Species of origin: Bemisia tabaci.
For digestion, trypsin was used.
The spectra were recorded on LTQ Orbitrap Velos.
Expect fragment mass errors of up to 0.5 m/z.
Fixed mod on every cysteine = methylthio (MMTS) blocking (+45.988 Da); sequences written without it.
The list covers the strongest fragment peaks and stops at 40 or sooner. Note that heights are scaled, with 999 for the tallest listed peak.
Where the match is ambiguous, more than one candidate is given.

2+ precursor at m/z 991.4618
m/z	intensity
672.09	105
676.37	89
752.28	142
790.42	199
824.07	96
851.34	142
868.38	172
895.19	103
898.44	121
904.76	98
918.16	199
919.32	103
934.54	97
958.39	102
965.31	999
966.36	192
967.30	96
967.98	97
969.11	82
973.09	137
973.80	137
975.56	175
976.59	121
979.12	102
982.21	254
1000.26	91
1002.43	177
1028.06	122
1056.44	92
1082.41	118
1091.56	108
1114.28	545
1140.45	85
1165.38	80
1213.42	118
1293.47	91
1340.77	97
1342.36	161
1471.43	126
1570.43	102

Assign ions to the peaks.
mz,ion
672.09,y5
965.31,y8
1114.28,y9
1213.42,y10
1342.36,y11
1471.43,y12
1570.43,y13
868.38,b8
752.28,b7-17
851.34,b8-17
1000.26,b9-17
1293.47,b12-17
982.21,p-18(2+)
966.36,y8 M+1

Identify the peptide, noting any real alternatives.
QAVIVEEVCPPVESYHH
Assignment confidence: 0.99
Runners-up: none

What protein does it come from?
Cuticular protein (BEMITA_LOCUS8141, A0A9P0F2L7), residues 381 to 397.

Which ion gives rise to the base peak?
m/z 965.31 corresponds to y8, i.e. the last 8 residues (PPVESYHH), charge 1+.

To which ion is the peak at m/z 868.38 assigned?
m/z 868.38 is identified as b8, representing the first 8 residues (QAVIVEEV), charge 1+.